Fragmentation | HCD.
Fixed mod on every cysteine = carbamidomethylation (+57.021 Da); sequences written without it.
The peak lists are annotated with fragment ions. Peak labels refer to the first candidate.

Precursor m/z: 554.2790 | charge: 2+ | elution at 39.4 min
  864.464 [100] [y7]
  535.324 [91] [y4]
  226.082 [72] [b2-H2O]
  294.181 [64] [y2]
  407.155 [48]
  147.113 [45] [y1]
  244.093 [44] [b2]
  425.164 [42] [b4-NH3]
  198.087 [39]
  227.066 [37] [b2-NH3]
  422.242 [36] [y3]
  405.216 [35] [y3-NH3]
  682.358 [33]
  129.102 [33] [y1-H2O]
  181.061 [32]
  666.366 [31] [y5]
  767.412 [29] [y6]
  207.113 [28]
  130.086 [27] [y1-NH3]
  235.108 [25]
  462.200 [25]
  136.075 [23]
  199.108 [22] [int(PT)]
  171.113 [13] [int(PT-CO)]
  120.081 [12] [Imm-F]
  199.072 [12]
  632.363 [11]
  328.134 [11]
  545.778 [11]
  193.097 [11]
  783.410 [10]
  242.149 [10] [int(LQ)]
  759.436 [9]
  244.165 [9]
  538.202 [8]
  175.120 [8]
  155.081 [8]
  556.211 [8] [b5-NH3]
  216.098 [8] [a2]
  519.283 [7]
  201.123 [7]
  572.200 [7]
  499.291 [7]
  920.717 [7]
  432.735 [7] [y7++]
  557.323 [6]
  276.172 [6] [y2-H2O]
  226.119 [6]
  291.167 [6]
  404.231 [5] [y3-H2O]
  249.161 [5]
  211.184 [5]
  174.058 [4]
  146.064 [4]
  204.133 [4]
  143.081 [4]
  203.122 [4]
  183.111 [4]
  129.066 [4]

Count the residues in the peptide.
9 residues.

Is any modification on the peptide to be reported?
No, none.

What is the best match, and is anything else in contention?
QDPTMLQFK
Confidence: 0.99

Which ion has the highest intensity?
At m/z 864.464 the ion is y7, which denotes the last 7 residues (PTMLQFK), charge 1+.

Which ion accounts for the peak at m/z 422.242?
At m/z 422.242: y3, corresponding to the last 3 residues (QFK), charge 1+.

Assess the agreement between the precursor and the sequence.
Compared with the calculated m/z (554.2788), the error amounts to +0.4 ppm.